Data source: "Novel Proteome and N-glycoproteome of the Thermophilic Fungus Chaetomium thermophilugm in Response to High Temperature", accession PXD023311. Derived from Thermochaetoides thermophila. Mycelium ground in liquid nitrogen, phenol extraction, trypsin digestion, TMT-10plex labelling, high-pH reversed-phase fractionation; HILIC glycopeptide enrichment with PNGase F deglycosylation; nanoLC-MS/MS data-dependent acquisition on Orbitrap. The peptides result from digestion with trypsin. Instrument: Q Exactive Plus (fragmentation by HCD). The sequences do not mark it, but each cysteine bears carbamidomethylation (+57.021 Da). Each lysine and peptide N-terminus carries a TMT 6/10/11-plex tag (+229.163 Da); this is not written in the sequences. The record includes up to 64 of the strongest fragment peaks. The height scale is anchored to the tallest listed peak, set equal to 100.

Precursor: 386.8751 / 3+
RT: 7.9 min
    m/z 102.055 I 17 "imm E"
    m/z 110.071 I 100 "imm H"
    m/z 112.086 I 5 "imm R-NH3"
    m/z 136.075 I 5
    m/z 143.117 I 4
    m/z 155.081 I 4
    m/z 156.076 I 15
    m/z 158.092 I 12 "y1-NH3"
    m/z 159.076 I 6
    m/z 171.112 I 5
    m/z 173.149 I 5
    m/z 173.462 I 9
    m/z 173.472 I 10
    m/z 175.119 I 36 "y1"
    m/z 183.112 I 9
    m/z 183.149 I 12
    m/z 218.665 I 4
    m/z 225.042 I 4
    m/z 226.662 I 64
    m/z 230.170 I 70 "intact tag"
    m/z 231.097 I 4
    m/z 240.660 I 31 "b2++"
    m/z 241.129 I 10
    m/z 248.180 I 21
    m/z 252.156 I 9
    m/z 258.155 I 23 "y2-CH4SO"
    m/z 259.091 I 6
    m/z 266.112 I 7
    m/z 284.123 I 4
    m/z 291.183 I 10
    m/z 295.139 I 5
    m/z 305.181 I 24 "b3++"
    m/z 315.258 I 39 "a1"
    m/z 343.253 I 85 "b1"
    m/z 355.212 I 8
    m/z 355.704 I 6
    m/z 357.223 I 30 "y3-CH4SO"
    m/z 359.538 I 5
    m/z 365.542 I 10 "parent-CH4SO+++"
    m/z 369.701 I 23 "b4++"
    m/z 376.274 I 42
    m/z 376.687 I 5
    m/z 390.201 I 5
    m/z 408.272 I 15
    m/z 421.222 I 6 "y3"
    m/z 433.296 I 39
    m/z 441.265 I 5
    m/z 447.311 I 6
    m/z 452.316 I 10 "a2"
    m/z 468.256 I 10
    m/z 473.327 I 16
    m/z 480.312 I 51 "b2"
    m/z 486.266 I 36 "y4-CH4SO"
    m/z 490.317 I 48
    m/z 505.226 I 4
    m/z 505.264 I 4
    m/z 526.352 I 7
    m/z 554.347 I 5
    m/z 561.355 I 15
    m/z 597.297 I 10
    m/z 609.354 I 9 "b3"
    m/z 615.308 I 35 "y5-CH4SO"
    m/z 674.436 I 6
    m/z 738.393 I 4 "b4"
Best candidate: IHEEVM(ox)R (good)
Theoretical neutral mass: 1157.6066 Da | Cleavages seen: 5 of 6 | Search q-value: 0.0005 | Protein match: Mediator complex subunit 15 KIX domain-containing protein (CTHT_0070460, G0SHL5) | Residues: 244-250